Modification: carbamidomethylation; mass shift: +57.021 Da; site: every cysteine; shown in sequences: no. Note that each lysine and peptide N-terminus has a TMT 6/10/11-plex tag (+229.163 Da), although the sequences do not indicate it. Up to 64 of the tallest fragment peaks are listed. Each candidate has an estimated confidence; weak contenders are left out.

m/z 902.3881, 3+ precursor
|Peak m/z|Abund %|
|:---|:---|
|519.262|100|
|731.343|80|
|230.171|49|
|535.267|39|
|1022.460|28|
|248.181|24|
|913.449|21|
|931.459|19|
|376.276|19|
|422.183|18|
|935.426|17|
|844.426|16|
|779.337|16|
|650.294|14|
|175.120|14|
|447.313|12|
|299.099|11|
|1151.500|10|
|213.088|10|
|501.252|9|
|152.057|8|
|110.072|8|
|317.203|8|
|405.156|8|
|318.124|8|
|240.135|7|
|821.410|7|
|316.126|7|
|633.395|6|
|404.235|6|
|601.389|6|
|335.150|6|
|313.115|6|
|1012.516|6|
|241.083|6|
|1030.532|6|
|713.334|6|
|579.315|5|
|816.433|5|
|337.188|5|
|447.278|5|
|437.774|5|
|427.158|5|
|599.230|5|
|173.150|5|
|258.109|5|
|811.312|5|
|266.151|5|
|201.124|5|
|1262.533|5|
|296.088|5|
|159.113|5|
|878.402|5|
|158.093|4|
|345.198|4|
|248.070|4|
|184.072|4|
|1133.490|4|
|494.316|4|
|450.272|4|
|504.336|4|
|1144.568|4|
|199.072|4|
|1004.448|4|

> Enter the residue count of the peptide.
22 residues.

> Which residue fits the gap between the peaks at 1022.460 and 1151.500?
Here the gap is 129.040, a match for glutamate (E) with its residue mass of 129.043.

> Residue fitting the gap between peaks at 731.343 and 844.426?
A residue mass of 113.084, that of leucine or isoleucine (L/I), matches the observed gap of 113.083.

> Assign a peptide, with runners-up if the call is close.
SSDPDLSVNS(+79.97)DQESGVEDLSCR
Conf.: 98%
Lower-ranked matches: none found

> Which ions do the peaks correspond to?
158.093	y1-NH3
175.120	y1
201.124	internal-LS
213.088	internal-DP
230.171	intact tag
248.070	internal-SC
258.109	internal-QE
317.203	b1
318.124	y2-NH3
335.150	y2
404.235	b2
405.156	y3-NH3
422.183	y3
501.252	b3-H2O
519.262	b3
535.267	y4
650.294	y5
713.334	b5-H2O
731.343	b5
779.337	y6
816.433	a6
844.426	b6
878.402	y7
913.449	b7-H2O
931.459	b7
935.426	y8
1004.448	y9-H2O
1012.516	b8-H2O
1022.460	y9
1030.532	b8
1133.490	y10-H2O
1144.568	b9
1151.500	y10
1262.533	y11-NH3

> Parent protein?
Phosphatidylinositol-3-phosphate phosphatase MTMR7 (Mtmr7, Q9Z2C9), residues 612 to 633.

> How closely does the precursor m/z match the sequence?
From the calculated m/z, 902.3864, an error of +1.9 ppm follows.